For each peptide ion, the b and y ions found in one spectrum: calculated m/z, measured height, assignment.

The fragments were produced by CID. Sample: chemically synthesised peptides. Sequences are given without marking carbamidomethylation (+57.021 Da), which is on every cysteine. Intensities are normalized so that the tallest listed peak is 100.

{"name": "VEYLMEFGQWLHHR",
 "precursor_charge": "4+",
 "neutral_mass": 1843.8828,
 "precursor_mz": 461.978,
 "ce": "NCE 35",
 "peakList": [[312.18,4,"y2"],[360.85,57,"y8+++"],[374.70,4,"y5++"],[392.18,9,"b3"],[403.87,9,"y9+++"],[447.55,13,"y10+++"],[449.24,4,"y3"],[505.27,48,"b4"],[539.60,17,"y12+++"],[540.78,100,"y8++"],[562.32,4,"y4"],[605.30,43,"y9++"],[636.31,26,"b5"],[765.35,26,"b6"]]}

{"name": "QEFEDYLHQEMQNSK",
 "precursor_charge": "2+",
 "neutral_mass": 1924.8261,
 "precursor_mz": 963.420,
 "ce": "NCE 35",
 "peakList": [[348.19,3,"y3"],[405.18,1,"b3"],[476.25,3,"y4"],[501.23,2,"y8++"],[534.22,2,"b4"],[607.29,13,"y5"],[639.30,18,"y10++"],[649.25,4,"b5"],[696.81,9,"y11++"],[736.33,12,"y6"],[761.34,4,"y12++"],[812.31,2,"b6"],[834.87,22,"y13++"],[846.85,9,"b13++"],[864.39,24,"y7"],[890.37,10,"b14++"],[899.39,100,"y14++"],[925.39,4,"b7"],[1001.45,40,"y8"],[1062.45,8,"b8"],[1114.53,15,"y9"],[1190.51,4,"b9"],[1277.59,22,"y10"],[1319.55,6,"b10"],[1392.62,9,"y11"],[1450.59,3,"b11"],[1521.66,3,"y12"],[1578.65,2,"b12"],[1668.73,2,"y13"]]}

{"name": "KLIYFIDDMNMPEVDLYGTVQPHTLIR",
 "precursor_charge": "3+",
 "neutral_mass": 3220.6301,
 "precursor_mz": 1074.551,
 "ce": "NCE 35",
 "peakList": [[355.27,2,"b3"],[368.73,2,"y6++"],[389.75,4,"b6++"],[401.29,7,"y3"],[432.76,2,"y7++"],[482.29,2,"y8++"],[502.33,9,"y4"],[504.77,4,"b8++"],[518.33,7,"b4"],[532.81,5,"y9++"],[561.32,7,"y10++"],[570.29,3,"b9++"],[627.32,4,"b10++"],[639.39,7,"y5"],[642.86,21,"y11++"],[665.40,16,"b5"],[692.84,5,"b11++"],[699.40,8,"y12++"],[736.45,100,"y6"],[741.36,5,"b12++"],[756.91,8,"y13++"],[778.49,23,"b6"],[805.88,5,"b13++"],[806.45,12,"y14++"],[855.42,10,"b14++"],[864.51,68,"y7"],[870.97,6,"y15++"],[893.51,21,"b7"],[912.93,16,"b15++"],[919.49,38,"y16++"],[963.57,32,"y8"],[969.47,14,"b16++"],[985.01,24,"y17++"],[1008.54,28,"b8"],[1042.04,38,"y18++"],[1051.00,21,"b17++"],[1064.62,14,"y9"],[1079.52,2,"b18++"],[1107.56,19,"y19++"],[1121.64,81,"y10"],[1130.04,6,"b19++"],[1139.58,10,"b9"],[1165.07,24,"y20++"],[1179.57,17,"b20++"],[1222.58,36,"y21++"],[1243.60,6,"b21++"],[1253.62,17,"b10"],[1279.12,25,"y22++"],[1284.71,36,"y11"],[1292.13,7,"b22++"],[1352.66,32,"y23++"],[1360.66,10,"b23++"],[1384.66,52,"b11"],[1397.79,13,"y12"],[1411.18,11,"b24++"],[1434.19,34,"y24++"],[1467.72,6,"b25++"],[1481.72,9,"b12"],[1490.73,18,"y25++"],[1512.82,15,"y13"],[1524.27,22,"b26++"],[1547.27,11,"y26++"],[1610.76,4,"b13"],[1611.89,7,"y14"],[1709.83,9,"b14"],[1740.93,1,"y15"],[1824.85,6,"b15"],[1837.98,7,"y16"],[1937.94,7,"b16"]]}

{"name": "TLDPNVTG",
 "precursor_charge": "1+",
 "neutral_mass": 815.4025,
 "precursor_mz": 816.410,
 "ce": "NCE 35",
 "peakList": [[487.25,31,"y5"],[541.26,3,"b5"],[602.28,13,"y6"],[640.33,100,"b6"],[741.38,38,"b7"]]}

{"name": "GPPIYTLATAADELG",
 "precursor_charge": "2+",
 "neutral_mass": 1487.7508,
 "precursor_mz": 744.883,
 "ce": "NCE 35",
 "peakList": [[318.17,6,"y3"],[365.22,26,"b4"],[433.19,32,"y4"],[504.23,35,"y5"],[528.28,47,"b5"],[575.27,71,"y6"],[629.33,47,"b6"],[676.31,100,"y7"],[813.45,91,"b8"],[860.44,38,"y9"],[914.50,74,"b9"],[961.48,35,"y10"],[985.54,71,"b10"],[1056.57,82,"b11"],[1124.55,50,"y11"],[1171.60,12,"b12"],[1300.64,74,"b13"]]}